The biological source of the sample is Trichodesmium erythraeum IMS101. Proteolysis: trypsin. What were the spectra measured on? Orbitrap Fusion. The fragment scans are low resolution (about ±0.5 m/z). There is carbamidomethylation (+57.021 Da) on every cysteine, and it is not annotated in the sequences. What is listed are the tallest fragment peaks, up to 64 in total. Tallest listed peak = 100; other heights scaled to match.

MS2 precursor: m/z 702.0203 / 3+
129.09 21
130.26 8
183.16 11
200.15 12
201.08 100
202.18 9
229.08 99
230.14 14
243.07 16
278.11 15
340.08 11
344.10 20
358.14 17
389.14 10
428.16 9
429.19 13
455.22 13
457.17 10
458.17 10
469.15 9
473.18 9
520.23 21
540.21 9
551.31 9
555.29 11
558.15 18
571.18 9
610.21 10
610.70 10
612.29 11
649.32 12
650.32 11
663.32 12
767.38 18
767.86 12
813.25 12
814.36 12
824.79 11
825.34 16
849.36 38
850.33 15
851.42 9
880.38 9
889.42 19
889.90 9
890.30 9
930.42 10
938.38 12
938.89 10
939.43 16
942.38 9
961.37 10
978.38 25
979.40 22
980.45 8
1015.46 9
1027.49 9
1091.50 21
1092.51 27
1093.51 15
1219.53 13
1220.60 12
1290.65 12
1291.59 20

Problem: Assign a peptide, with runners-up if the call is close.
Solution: VEVEDLEAKLESLENQMK 99%

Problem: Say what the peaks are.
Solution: 129.09 y1-H2O, 201.08 a2, 229.08 b2, 278.11 y2, 389.14 y3-NH3, 429.19 a4, 457.17 b4, 520.23 y4, 610.21 y10++, 649.32 y5, 767.38 y13++, 814.36 b7, 849.36 y7, 850.33 y7 iso1, 889.42 y15++, 938.38 y16++, 961.37 y8-NH3, 978.38 y8, 1091.50 y9, 1219.53 y10, 1220.60 y10 iso1, 1290.65 y11

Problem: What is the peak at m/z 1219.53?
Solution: m/z 1219.53 is assigned as y10, that is, the last 10 residues (KLESLENQMK), charge 1+.

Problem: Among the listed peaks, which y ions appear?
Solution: y2, y4, y5, y7, y8, y9, y10, y11, y13, y15 and y16.

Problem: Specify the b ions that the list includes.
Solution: b2, b4 and b7.

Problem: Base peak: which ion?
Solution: m/z 201.08: a2, the first 2 residues (VE), charge 1+, minus CO.